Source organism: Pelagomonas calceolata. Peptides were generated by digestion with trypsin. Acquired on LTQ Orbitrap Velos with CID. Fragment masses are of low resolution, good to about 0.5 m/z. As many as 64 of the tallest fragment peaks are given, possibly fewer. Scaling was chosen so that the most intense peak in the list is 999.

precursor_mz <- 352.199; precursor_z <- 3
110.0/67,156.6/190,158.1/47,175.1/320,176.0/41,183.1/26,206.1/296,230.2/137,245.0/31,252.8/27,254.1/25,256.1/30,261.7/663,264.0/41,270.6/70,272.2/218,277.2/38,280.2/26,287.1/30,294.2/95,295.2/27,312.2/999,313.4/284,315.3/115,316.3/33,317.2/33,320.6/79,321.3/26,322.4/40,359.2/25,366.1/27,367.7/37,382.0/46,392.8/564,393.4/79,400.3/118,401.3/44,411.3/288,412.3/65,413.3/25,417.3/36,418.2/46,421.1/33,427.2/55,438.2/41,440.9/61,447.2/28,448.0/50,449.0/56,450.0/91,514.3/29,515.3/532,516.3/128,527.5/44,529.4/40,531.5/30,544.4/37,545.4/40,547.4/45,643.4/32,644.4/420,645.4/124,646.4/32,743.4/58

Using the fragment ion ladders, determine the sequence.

The precursor ion (m/z 352.199, charge 3+) has a neutral mass of 1053.575 Da.

y series | from C-terminus | start H2O + H+ (19.018):
y1 175.1: +156.1 = R
y2 312.2: +137.1 = H
y3 411.3: +99.1 = V
End of the y ladder to MH+: 643.3 = a gap consistent with G + K(+229.16), after taking off the terminal +229.16

With a proton (1.007) as the starting point, the b ladder from the N-terminus reads:
b2 400.3: +399.3 = a gap consistent with A + V, or G + L/I, after taking off the terminal +229.16
b3 515.3: +115.0 = D
b4 644.4: +129.1 = E
b5 743.4: +99.0 = V
Between the last b ion and the whole peptide (MH+ - H2O): 293.2 = a gap consistent with H + R

That gives [gap 399.3]DEVHR; these steps do not settle the rest.

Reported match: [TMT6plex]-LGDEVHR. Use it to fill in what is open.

399.3 = [TMT6plex]-LG (calculated 399.268)
Total: 1053.577 Da calculated, 1053.575 Da from the precursor.

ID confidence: fairly confident
Labelled peaks: 110.0: H immonium, 156.6: y2²⁺, 158.1: y1-NH3, 175.1: y1, 206.1: y3²⁺, 261.7: y4-H2O²⁺, 294.2: y2-H2O, 312.2: y2, 315.3: a1, 400.3: b2, 401.3: b2 isotope, 411.3: y3, 412.3: y3 isotope, 515.3: b3, 516.3: b3 isotope, 644.4: b4, 645.4: b4 isotope, 743.4: b5